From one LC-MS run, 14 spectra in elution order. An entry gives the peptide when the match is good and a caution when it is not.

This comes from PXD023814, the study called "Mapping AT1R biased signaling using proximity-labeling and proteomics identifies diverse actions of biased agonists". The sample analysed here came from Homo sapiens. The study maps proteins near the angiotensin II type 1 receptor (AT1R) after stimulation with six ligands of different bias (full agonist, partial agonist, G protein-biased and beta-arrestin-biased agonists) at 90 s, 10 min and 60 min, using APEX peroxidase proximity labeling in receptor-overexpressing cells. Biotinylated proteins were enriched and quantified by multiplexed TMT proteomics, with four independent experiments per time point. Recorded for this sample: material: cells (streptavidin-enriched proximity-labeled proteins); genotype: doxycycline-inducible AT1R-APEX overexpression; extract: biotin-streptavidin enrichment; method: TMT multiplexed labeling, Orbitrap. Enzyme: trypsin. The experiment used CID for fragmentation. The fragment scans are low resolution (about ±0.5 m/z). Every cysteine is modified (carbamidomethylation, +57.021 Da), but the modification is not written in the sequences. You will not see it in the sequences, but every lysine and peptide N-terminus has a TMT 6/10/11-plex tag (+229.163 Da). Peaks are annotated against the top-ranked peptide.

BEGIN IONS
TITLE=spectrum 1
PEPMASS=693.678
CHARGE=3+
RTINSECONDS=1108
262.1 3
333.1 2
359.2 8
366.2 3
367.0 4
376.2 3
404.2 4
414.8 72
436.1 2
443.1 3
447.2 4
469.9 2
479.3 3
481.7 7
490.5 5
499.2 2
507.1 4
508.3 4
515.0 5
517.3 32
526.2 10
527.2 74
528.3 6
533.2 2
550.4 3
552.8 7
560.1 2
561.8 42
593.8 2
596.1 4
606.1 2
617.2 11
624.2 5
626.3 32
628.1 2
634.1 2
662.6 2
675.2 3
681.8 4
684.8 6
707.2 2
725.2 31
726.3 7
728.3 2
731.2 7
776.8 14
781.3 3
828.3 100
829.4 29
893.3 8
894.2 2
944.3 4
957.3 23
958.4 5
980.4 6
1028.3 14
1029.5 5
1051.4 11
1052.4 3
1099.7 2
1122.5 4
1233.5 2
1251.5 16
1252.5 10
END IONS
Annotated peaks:
y2 262.1
y3 333.1
y4 404.2
y5 533.2
y6 634.1
y7 731.2
y8 828.3
y8^2 414.8
y9 957.3
y9^2 479.3
y10 1028.3
y11^2 550.4
y15^2 728.3
y16^2 776.8
b1 359.2
b3 527.2
b4 624.2
b7 893.3
b8 980.4
b9 1051.4
b9^2 526.2
b10 1122.5
b10^2 561.8
b11 1251.5
b11^2 626.3
b9-H2O^2 517.3
b11-H2O 1233.5
a3 499.2
b11-H2O^2 or y6-NH3 617.2
b3 13C 528.3
y8 13C 829.4
b7 13C 894.2
y9 13C 958.4
b9 13C 1052.4
b11 13C 1252.5
ID: EPAPPN[Deamidated]GSAAEPPTEAASR - 95%
Explained intensity: 81% | Protein's organism: Homo sapiens

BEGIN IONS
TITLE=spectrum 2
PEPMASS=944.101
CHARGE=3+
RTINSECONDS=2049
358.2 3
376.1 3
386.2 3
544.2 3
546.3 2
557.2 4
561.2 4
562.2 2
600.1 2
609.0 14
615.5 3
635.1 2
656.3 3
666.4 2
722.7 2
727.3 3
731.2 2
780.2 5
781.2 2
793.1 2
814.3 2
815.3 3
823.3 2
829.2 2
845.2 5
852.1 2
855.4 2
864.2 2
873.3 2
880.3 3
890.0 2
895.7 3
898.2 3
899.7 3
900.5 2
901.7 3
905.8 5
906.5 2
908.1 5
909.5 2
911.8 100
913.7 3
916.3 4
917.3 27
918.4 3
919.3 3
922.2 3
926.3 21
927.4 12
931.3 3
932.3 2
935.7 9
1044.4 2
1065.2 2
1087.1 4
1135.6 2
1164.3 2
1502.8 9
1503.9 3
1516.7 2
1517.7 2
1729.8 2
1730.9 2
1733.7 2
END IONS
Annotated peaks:
y1 376.1
y6 931.3
y8^2 609.0
y9^2 666.4
y11^2 780.2
b3 561.2
y1-H2O 358.2
y13-H2O^2 919.3
y14-H3PO4^2 908.1
b8-H3PO4 1044.4
b14-H3PO4^2 901.7
parent-H3PO4^3 911.8
b3 13C 562.2
y6 13C 932.3
ID: DTDVEEGS[Phospho]EVEDERPAWNSK - 95%
Explained intensity: 45% | Protein's organism: Homo sapiens

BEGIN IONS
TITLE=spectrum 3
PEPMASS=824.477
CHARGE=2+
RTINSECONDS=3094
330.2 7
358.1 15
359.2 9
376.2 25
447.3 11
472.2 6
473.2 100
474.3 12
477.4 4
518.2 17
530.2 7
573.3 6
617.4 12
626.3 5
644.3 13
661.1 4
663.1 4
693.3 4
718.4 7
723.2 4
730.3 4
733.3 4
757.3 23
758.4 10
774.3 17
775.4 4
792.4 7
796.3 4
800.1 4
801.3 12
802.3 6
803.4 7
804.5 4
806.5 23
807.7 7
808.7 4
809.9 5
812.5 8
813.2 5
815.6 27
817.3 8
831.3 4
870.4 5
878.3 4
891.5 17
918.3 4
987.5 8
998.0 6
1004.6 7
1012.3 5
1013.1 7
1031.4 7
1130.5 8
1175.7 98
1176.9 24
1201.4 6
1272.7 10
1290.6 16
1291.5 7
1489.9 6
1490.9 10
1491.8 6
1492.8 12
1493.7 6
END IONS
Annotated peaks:
y1 376.2
y2 447.3
y3 518.2
y4 617.4
y8 987.5
y10 1175.7
y11 1290.6
b1 358.1
b2 473.2
b3 530.2
b4 661.1
b6 831.3
b7 918.3
b8 1031.4
b9 1130.5
b10 1201.4
b4-NH3 644.3
a1 330.2
a6 803.4
b11 or y11-H2O 1272.7
parent-H2O^2 815.6
b2 13C 474.3
y10 13C 1176.9
y11 13C 1291.5
ID: QN[Deamidated]GMGLSIVAAK - 98%
Explained intensity: 60% | Protein's organism: Homo sapiens

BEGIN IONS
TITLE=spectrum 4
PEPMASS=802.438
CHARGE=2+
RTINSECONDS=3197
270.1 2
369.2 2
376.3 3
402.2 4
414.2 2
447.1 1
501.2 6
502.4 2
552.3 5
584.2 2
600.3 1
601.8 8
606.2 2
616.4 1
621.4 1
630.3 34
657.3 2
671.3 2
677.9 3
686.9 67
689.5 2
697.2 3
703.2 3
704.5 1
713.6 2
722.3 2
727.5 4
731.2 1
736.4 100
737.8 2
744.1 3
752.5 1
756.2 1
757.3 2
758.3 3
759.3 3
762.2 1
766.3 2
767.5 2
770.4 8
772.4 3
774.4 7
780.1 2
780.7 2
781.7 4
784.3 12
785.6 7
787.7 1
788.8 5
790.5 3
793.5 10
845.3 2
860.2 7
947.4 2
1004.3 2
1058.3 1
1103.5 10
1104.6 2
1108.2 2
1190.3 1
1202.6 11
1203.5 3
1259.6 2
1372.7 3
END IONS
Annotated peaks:
y4 402.2
y5 501.2
y6 600.3
b2 414.2
b5 759.3
b7 947.4
b9 1103.5
b10 1202.6
b11 1259.6
b12 1372.7
b4-NH3 671.3
parent-H2O^2 793.5
b9 13C 1104.6
b10 13C 1203.5
ID: AINCATSGVVGLVN - 90%
Explained intensity: 15% | Protein's organism: Homo sapiens | Peptide ends: one end was not made by the enzyme

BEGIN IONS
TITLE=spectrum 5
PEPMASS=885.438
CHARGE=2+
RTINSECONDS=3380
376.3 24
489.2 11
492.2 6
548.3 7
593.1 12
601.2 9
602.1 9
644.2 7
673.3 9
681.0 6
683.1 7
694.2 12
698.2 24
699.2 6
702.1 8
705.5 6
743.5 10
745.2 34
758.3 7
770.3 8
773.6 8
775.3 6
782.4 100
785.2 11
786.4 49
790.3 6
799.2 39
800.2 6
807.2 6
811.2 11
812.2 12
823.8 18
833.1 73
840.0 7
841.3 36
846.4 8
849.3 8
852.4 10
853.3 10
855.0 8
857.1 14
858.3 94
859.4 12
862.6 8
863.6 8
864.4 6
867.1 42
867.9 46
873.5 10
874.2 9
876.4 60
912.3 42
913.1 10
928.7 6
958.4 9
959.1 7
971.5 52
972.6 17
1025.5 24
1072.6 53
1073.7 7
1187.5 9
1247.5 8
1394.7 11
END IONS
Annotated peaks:
y6 698.2
y7 799.2
y8 912.3
y9 1025.5
b5 745.2
b6 858.3
b7 971.5
b8 1072.6
b9 1187.5
y6-NH3 681.0
a3 489.2
parent-H2O^2 876.4
y6 13C 699.2
y7 13C 800.2
b6 13C 859.4
y8 13C 913.1
b7 13C 972.6
b8 13C 1073.7
ID: EASDIILTDDNFTS - 70%

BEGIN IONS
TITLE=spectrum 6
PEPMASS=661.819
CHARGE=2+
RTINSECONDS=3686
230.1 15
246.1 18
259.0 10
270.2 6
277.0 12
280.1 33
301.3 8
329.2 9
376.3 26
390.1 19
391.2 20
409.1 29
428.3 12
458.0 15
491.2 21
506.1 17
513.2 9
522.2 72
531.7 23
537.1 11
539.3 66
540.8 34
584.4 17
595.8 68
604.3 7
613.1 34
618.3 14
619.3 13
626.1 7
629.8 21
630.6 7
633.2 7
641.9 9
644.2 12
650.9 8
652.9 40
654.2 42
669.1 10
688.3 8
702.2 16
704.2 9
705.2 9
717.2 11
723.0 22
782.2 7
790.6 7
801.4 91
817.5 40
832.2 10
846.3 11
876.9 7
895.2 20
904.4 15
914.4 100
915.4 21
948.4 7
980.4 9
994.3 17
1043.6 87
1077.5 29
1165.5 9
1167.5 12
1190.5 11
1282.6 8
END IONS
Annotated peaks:
y2 280.1
y3 409.1
y4 522.2
y5 669.1
y6 832.2
b2 491.2
b3 654.2
b4 801.4
b5 914.4
b6 1043.6
b7 1190.5
y3-H2O 391.2
a3 626.1
parent-H2O^2 652.9
b5 13C 915.4
ID: NFYFLEM[Oxidation]N - 99%
Explained intensity: 43% | Protein's organism: Homo sapiens | Peptide ends: one end was not made by the enzyme

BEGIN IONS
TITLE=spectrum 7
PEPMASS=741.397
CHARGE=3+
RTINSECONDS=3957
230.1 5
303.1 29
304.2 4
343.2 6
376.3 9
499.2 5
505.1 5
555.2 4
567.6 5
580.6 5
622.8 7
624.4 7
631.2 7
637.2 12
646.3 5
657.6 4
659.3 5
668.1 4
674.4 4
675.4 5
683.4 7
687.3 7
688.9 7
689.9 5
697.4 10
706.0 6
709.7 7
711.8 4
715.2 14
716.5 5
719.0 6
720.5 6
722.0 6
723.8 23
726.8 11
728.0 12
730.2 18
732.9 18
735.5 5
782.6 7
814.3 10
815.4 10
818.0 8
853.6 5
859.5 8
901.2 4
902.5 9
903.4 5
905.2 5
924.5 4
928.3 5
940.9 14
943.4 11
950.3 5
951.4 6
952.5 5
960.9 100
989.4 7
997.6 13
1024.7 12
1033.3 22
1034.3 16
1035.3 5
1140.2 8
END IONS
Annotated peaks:
y3 303.1
y7 659.3
y9 950.3
y18^2 940.9
b1 343.2
b5 715.2
b6 814.3
b7 951.4
b10^2 637.2
b13^2 818.0
b16^2 960.9
b18^2 1024.7
b5-H2O 697.4
ID: LASTLVHLGEYQAAVDGAR, carrying a sodium ion in place of a proton (+21.982 Da) at an undetermined site - 90%
Protein's organism: Homo sapiens

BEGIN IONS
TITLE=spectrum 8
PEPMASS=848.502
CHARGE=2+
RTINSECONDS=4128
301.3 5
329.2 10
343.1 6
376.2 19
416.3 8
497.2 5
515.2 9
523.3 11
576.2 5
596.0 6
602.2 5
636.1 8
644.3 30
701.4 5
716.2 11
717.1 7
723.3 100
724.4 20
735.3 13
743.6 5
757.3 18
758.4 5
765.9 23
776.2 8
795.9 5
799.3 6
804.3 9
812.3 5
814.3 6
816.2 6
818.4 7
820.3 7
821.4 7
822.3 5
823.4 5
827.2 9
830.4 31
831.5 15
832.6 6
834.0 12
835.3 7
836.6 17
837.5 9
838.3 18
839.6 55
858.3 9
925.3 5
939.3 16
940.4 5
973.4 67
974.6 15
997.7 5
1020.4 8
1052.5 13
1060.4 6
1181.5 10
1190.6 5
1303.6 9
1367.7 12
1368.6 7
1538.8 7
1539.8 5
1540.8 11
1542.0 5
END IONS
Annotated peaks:
y1 376.2
y2 523.3
y4 723.3
y5 838.3
y6 939.3
y7 1052.5
y8 1181.5
y10 1367.7
b1 329.2
b2 416.3
b3 515.2
b4 644.3
b5 757.3
b6 858.3
b7 973.4
b8 1060.4
y5-H2O 820.3
y5-NH3 821.4
b3-H2O 497.2
b10-NH3 1303.6
a1 301.3
a6 830.4
parent-H2O^2 839.6
y4 13C 724.4
b5 13C 758.4
y6 13C 940.4
b7 13C 974.6
y10 13C 1368.6
ID: VSVELTN[Deamidated]SLFK - 99%
Explained intensity: 65% | Protein's organism: Homo sapiens

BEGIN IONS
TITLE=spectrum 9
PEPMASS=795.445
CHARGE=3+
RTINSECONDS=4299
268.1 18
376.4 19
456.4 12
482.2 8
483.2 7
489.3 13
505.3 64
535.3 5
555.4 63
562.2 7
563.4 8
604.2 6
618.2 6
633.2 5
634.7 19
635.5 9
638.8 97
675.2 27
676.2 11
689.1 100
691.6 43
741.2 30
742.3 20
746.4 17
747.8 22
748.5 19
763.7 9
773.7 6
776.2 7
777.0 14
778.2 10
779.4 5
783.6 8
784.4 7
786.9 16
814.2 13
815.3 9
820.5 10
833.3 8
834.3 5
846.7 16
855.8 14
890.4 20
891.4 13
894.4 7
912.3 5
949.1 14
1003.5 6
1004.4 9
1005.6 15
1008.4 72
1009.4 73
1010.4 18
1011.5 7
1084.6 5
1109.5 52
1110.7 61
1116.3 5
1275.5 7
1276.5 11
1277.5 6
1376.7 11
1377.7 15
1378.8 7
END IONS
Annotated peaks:
y7 741.2
y10 1008.4
y13 1275.5
y13^2 638.8
b6 814.2
b9 1109.5
b9^2 555.4
b12 1376.7
b12^2 689.1
b19^2 1003.5
y9^2 or b7^2 456.4
ID: SPSPTDPVVPAVPIGPPPAGFR - 85%
Explained intensity: 37% | Protein's organism: Homo sapiens | Peptide ends: one end was not made by the enzyme

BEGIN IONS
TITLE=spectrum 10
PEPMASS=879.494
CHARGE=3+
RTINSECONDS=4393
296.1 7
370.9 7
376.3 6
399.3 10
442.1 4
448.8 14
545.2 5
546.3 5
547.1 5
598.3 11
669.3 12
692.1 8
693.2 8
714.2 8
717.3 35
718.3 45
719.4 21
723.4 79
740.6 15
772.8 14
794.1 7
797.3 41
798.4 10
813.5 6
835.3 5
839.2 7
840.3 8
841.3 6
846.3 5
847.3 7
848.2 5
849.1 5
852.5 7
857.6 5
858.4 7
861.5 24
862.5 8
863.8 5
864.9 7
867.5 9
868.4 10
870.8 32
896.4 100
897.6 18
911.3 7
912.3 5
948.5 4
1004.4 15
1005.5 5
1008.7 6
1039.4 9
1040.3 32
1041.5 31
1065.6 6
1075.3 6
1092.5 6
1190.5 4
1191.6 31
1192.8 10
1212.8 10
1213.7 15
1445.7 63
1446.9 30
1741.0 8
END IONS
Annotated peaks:
y9 1004.4
y10 1075.3
y11 1190.5
y14 1445.7
y14^2 723.4
y15^2 772.8
y17 1741.0
y17^2 870.8
y22^3 718.3
b4 598.3
b5 669.3
b6 740.6
b7 797.3
b7^2 399.3
b8 896.4
b8^2 448.8
b10 1092.5
b11 1191.6
y16-H2O^2 813.5
a8 868.4
b7 13C 798.4
b8 13C 897.6
y9 13C 1005.5
b11 13C 1192.8
ID: AIAIAAGVPVVPGTDAPITSLHEAH - 99%
Explained intensity: 58% | Protein's organism: Homo sapiens | Peptide ends: one end was not made by the enzyme

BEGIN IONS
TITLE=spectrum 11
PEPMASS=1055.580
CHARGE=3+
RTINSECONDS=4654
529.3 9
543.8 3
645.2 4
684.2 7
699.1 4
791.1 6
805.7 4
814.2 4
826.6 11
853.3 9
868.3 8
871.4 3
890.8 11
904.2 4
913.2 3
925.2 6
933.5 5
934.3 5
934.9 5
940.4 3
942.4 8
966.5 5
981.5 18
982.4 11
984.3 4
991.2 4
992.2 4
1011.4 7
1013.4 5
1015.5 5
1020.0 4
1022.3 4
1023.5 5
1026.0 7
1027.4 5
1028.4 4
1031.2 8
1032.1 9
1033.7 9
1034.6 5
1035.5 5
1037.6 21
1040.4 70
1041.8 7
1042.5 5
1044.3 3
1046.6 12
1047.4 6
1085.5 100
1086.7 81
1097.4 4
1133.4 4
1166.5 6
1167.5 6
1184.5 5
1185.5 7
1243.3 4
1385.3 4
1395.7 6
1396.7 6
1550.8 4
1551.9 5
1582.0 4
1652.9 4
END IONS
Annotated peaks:
y11 1085.5
y12 1184.5
b3 529.3
b6 853.3
b7 940.4
b11 1395.7
b15^2 826.6
b16^2 890.8
b19^2 1040.4
b18-H2O^2 981.5
b11 13C 1396.7
ID: EVAPQVSLLTQGGAAQSLVPPGASLATESR selected as M+1 - 55%

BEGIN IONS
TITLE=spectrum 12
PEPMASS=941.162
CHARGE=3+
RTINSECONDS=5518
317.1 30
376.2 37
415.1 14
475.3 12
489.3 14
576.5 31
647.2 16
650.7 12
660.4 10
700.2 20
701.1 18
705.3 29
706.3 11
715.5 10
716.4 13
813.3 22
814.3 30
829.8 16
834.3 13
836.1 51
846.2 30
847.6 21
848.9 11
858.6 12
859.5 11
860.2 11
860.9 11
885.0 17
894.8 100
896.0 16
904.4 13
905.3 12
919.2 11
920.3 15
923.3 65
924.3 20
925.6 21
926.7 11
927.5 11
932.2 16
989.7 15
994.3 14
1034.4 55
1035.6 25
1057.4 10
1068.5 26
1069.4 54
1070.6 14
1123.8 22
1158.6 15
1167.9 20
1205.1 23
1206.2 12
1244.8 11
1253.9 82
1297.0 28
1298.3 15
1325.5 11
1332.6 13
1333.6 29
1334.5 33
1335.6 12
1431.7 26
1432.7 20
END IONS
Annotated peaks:
y1 376.2
y2 489.3
y3 576.5
y4 705.3
y5 834.3
y7 1034.4
y9 1334.5
y10 1431.7
y10^2 716.4
y12^2 829.8
y13^2 858.6
b1 317.1
b6 846.2
b14^2 894.8
b16^2 994.3
b18^2 1123.8
y4 13C 706.3
y7 13C 1035.6
y9 13C 1335.6
y10 13C 1432.7
ID: SPPYTAFLGNLPYDVTEESIK with a sodium ion in place of a proton (+21.982 Da); the site is not settled - 90%
Protein's organism: Homo sapiens

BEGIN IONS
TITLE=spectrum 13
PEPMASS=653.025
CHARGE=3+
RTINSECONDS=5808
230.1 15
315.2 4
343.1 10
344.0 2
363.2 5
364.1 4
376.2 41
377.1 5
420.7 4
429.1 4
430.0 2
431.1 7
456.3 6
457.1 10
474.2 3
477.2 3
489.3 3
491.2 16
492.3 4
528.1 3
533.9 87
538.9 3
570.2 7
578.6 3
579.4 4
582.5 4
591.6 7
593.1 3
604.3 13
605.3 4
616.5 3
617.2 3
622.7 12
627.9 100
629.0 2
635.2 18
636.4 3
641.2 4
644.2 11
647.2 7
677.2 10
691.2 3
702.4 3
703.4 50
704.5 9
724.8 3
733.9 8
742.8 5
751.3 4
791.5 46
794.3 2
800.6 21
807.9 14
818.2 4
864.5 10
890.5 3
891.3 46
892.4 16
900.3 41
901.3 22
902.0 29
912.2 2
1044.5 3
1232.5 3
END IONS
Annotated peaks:
y1 376.2
y2 491.2
y3 604.3
y4 703.4
y5^2 420.7
y6^2 477.2
y7^2 533.9
y10^2 751.3
y11^2 807.9
b1 343.1
b2 456.3
b5 891.3
b8^2 627.9
b9^2 677.2
b10^2 733.9
b11^2 791.5
y2-NH3 474.2
b10-H2O^2 724.8
a1 315.2
y1 13C 377.1
y2 13C 492.3
y3 13C 605.3
y4 13C 704.5
b5 13C 892.4
ID: LICCDILDVLDK with a sodium ion in place of a proton (+21.982 Da); the site is not settled - 90%
Protein's organism: Homo sapiens

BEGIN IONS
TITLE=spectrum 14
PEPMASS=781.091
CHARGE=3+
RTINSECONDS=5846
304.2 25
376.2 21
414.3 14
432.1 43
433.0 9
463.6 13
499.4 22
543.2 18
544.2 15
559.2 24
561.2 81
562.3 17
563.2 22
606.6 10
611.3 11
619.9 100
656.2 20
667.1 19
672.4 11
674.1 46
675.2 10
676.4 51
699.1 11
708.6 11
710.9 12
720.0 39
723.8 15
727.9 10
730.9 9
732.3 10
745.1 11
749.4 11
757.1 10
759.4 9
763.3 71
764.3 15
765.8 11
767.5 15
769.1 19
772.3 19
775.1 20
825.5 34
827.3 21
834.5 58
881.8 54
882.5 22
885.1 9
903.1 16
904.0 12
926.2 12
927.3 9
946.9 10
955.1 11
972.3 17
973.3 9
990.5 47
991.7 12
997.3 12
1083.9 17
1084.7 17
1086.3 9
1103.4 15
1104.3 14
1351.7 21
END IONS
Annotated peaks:
y2 304.2
y3 432.1
y4 561.2
y5 674.1
y8 990.5
y9 1103.4
y12^2 708.6
b4 611.3
b6 827.3
b7 926.2
b8 997.3
b9^2 563.2
b10^2 619.9
b11 1351.7
b11^2 676.4
b12^2 720.0
b14^2 834.5
b18^2 1083.9
y5-H2O 656.2
y8-H2O 972.3
b12-H2O^2 710.9
b14-H2O^2 825.5
b15-H2O^2 881.8
y4-H2O or y9-H2O^2 543.2
y3 13C 433.0
y4 13C 562.3
y5 13C 675.2
b7 13C 927.3
y8-H2O 13C 973.3
ID: PGQVSEVAQLISQTLEQER - 99%
Explained intensity: 61% | Protein's organism: Homo sapiens